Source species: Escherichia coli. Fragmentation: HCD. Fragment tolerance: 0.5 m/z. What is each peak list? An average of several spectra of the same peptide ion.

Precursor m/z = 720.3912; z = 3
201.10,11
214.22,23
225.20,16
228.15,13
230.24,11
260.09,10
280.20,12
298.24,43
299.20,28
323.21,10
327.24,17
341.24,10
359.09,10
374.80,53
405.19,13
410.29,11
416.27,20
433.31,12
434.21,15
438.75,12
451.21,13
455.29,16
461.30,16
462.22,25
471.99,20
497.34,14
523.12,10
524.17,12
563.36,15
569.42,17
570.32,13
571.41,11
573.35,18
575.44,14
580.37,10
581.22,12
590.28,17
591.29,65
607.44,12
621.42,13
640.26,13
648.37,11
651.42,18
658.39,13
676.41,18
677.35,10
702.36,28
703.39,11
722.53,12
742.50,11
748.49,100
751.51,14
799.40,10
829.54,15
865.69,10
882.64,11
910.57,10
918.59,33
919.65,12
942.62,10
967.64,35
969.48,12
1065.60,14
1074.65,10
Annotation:
214.22 → b2
323.21 → y7^2
327.24 → b3
455.29 → b4
621.42 → b11^2
648.37 → b6-NH3
722.53 → b7
742.50 → y8
918.59 → y10
919.65 → y10 isotope
1065.60 → y11
Top hit: NVLQPIGWDAFGL[Label:13C(6)]PAEGAAVK [fairly confident]
Elemental formula: C94[13C]6H153N25O28
Protein match: Leucine--tRNA ligase (leuS, P07813)
Protein's organism: Escherichia coli
Order taken from the database: N1-V2, P5-G7, W8-A10, G12-L13, A15-K21